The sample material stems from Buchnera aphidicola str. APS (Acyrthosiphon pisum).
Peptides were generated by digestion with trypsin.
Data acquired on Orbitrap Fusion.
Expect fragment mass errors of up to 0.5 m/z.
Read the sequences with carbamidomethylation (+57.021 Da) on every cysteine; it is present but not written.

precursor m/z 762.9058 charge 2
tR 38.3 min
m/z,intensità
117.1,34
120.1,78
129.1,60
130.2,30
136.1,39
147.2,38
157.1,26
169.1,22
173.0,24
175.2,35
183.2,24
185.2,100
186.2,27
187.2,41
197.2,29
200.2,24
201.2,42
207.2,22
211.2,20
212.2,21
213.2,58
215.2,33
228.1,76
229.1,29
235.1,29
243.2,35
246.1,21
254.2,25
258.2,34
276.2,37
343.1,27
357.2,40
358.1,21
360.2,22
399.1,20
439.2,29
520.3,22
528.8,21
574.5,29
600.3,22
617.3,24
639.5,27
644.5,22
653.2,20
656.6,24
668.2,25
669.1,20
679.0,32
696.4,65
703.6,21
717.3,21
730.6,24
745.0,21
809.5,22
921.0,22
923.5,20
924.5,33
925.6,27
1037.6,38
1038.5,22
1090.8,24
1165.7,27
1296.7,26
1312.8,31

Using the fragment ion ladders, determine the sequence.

The precursor's neutral mass is 1523.797 Da, given m/z 762.9058 and charge 2+.

Starting from water plus a proton (19.018), the y series reads from the C-terminus:
y1 147.2: +128.2 = K/Q
y2 276.2: +129.0 = E
y3 439.2: +163.0 = Y
y5 639.5: +200.3 = a gap that could be A + E, or L/I + S, or T + V
y6 696.4: +56.9 = G
y7 809.5: +113.1 = L/I
y8 923.5: +114.0 = N
y9 1037.6: +114.1 = N
y10 1165.7: +128.1 = K/Q
y11 1312.8: +147.1 = F
Gap between the last y ion and the whole peptide (MH+): 212.0 = a gap that could be D + P, or L/I + V

b series, N-terminal residue first, counted from a proton (1.007):
b2 213.2: +212.2 = a gap that could be D + P, or L/I + V
b3 360.2: +147.0 = F

These steps get as far as <212.2>F(K/Q)NNLG<200.3>YE(K/Q), leaving the gaps open. Leu and Ile weigh the same, so both are written L.

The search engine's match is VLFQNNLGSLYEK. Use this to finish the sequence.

212.2: VL, 212.152 by calculation
200.3: SL, 200.116 by calculation
Total: 1523.798 Da calculated, 1523.797 Da from the precursor.

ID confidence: 99%
Fragment assignments: y1 147.2 | y2 276.2 | y3 439.2 | y5 639.5 | y6 696.4 | y7 809.5 | y8 923.5 | y9 1037.6 | y10 1165.7 | y11 1312.8 | b2 213.2 | b3 360.2 | y1-H2O 129.1 | y2-H2O 258.2 | a2 185.2 | imm F 120.1 | imm Y 136.1 | y9 iso1 1038.5